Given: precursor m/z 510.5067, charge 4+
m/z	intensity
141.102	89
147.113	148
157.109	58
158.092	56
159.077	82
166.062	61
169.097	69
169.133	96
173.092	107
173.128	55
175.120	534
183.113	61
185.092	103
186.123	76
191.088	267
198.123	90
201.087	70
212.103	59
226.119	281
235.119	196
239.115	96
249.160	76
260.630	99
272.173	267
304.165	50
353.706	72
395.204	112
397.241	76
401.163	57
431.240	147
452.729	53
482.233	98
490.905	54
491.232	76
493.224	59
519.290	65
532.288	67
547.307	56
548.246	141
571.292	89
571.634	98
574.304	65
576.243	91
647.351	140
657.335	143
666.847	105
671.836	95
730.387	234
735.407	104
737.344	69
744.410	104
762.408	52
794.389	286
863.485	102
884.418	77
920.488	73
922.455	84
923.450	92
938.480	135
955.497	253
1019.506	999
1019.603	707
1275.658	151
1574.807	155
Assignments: 175.120 = y1, 431.240 = y3, 532.288 = y4, 452.729 = y7^2+, 574.304 = y9^2+, 1275.658 = y10, 666.847 = y11^2+, 1574.807 = y13, 571.292 = y14^3+, 955.497 = y16^2+, 157.109 = y1-H2O, 158.092 = y1-NH3, 395.204 = y6-H2O^2+, 576.243 = b5-H2O, 671.836 = b12-H2O^2+
Best hit: ETPHEIGQSRPQFTQQR (confidence 99%)
Calculated monoisotopic mass: 2037.9980 Da | Share of listed intensity explained: 23% | Source protein: WXG100 family type VII secretion target (SRIMR7_10650, A0ABY3YY10) | Residues: 33-49

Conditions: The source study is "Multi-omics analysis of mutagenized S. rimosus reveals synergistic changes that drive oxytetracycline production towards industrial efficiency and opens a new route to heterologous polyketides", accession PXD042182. Origin (species): Streptomyces rimosus subsp. rimosus. Sample details: material: cells. The enzyme used for digestion was trypsin. Acquisition instrument: Q Exactive HF. Processing: isotope clusters collapsed and converted to charge 1; other peaks left as measured.